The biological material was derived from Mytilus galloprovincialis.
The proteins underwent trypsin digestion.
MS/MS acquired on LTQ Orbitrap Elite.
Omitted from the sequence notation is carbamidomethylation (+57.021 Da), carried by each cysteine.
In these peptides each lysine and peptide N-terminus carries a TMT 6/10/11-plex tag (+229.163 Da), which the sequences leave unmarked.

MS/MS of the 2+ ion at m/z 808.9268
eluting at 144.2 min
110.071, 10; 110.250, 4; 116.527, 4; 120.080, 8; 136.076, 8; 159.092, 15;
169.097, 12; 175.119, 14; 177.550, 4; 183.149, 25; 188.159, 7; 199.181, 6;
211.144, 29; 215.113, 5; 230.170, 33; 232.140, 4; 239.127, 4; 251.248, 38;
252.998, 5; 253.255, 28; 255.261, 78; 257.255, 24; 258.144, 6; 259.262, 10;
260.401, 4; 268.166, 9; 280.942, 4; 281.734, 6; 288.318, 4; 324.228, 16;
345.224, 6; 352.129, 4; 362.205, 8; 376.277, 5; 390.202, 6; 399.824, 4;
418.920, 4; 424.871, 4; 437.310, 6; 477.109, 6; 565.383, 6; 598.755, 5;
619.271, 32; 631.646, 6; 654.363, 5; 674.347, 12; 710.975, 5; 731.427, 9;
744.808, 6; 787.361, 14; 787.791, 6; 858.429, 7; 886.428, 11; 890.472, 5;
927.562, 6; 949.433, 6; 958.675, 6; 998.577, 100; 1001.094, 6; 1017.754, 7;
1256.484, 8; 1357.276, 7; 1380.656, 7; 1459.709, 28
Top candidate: CNDPAVWSLLGR (99%)
PTMs: only the fixed ones; Elemental formula: C68[13C]4H114N19[15N]O20S; Monoisotopic mass: 1615.8344 Da; Explained intensity: 35%; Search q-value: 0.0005; Source protein: Clathrin heavy chain (MGAL_10B026917, A0A8B6GYC9); Protein positions: 1108-1119; Taxon: Mytilus galloprovincialis; Measured neutral mass: 1615.839 Da; Order taken from the database: N2-D3, P4-A5, W7-L9
Labelled peaks:
Imm-W: 159.092
y1: 175.119
y2-NH3: 215.113
cleaved tag: 230.170
y2: 232.140
internal PAV: 268.166
y3: 345.224
a1: 362.205
b1: 390.202
b3: 619.271
internal PAVWSL: 654.363
y6: 731.427
b5: 787.361
a6: 858.429
b6: 886.428
y9: 998.577